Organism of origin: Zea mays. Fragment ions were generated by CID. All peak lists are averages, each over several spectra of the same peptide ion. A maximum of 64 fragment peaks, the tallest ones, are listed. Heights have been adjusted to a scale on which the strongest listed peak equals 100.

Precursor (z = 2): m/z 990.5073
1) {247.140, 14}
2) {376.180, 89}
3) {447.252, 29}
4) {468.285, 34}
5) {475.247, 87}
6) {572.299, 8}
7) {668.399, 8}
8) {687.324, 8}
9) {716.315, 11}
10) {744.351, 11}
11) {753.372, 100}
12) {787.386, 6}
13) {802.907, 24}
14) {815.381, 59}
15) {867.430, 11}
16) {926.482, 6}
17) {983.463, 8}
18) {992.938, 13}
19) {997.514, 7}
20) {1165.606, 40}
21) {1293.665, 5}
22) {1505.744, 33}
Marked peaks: y(4) (468.285), y(6) +TV (668.399), y(8) +EE (926.482), y(9) +A (997.514), y(11) +PA (1165.606), y(13) +GA (1293.665), y(15) +PD (1505.744), y(15)(2+) (753.372), y(16)(2+) +V (802.907), y(17)(2+) +E (867.430), b(2) +FV (247.140), b(3) +E (376.180), b(4) +V (475.247), b(5) +P (572.299), b(6) +D (687.324), b(7) +G (744.351), b(8) +A (815.381), b(10) +PA (983.463), a(4) (447.252), a(8) (787.386)
Putative peptide: FVEVPDGAPAAEETVPVPR
Conf.: confident, 99%
Chemical formula: C89H138N22O29
Calculated mass: 1979.0000 Da
Explained intensity: 96%
Bonds covered: 11 of 18
From protein: Anthocyanidin 3-O-glucosyltransferase (BZ1, P16166)
Species: Zea mays